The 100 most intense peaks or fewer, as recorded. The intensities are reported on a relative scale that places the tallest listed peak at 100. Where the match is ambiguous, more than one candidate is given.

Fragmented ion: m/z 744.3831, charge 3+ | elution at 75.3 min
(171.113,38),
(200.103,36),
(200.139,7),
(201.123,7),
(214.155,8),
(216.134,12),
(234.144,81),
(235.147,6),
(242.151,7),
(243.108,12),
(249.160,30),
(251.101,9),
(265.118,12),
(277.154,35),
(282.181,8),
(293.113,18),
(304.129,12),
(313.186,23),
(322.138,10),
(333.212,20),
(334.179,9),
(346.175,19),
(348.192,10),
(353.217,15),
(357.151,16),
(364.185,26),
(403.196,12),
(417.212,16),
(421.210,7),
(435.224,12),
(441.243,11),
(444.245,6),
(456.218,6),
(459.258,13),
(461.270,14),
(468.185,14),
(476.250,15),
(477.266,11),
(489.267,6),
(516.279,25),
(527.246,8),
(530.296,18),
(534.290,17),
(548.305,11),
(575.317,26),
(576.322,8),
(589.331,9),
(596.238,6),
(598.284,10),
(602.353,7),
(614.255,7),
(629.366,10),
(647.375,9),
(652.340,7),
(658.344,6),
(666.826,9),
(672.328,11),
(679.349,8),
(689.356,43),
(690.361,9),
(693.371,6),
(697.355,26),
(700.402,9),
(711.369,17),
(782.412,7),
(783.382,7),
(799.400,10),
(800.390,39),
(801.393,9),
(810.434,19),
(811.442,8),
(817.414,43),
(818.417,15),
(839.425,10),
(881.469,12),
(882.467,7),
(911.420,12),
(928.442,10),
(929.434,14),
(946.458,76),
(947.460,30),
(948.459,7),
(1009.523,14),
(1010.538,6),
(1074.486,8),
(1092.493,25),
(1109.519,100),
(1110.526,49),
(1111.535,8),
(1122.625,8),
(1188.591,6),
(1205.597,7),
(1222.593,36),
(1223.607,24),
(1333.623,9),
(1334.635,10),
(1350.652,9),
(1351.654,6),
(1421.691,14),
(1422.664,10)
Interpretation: VAYSLYLAQLYEQNNQVSK, high
Modified residues: none; Chemical formula: C101H155N25O32; Precursor mass error: +0.2 ppm; Intensity explained: 84%; Bond coverage: 16 of 18; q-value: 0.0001; Protein match: Nephrocystin 3-like N-terminal domain-containing protein (ASPBRDRAFT_162737, A0A1L9U5M6); Location: 918-936; Protein's organism: Aspergillus brasiliensis
Ions assigned:
171.113	b2
200.103	int. AQ
201.123	int. SL
214.155	int. QL-CO
216.134	y2-H2O
234.144	y2
235.147	y2 M+1
242.151	int. QL
243.108	int. QN
249.160	int. LY-CO
251.101	int. YS
265.118	int. YE-CO
277.154	int. LY
293.113	int. YE
304.129	int. AYS-H2O
313.186	int. LAQ
322.138	int. AYS
333.212	y3
334.179	b3
346.175	int. YSL-H2O
348.192	int. YLA
357.151	int. QNN
364.185	int. YSL
403.196	b4-H2O
421.210	b4
435.224	int. AYSL
444.245	y4-NH3
456.218	int. NNQV
461.270	y4
476.250	int. YLAQ
477.266	int. SLYL
516.279	b5-H2O
527.246	int. YSLY
534.290	b5
575.317	y5
576.322	y5 M+1
666.826	y11-H2O^2+
672.328	y6-NH3
679.349	b6-H2O
689.356	y6
690.361	y6 M+1
697.355	b6
711.369	y12^2+
799.400	y7-H2O
800.390	y7-NH3
801.393	y7-NH3 M+1
810.434	b7
811.442	b7 M+1
817.414	y7
818.417	y7 M+1
881.469	b8
882.467	b8 M+1
928.442	y8-H2O
929.434	y8-NH3
946.458	y8
947.460	y8 M+1
948.459	y8 M+2
1009.523	b9
1092.493	y9-NH3
1109.519	y9
1110.526	y9 M+1
1111.535	y9 M+2
1122.625	b10
1205.597	y10-NH3
1222.593	y10
1223.607	y10 M+1
1333.623	y11-NH3
1334.635	y11-NH3 M+1
1350.652	y11
1351.654	y11 M+1
1421.691	y12

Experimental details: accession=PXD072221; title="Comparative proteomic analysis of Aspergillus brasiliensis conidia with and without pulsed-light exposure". Sample: Aspergillus brasiliensis CBS 101740. Recorded for this sample: strain: CBS 101740; material: conidia; treatment: untreated control; dose: 0 J/cm2. Proteins were cut into peptides with trypsin. Acquisition was done on Q Exactive HF.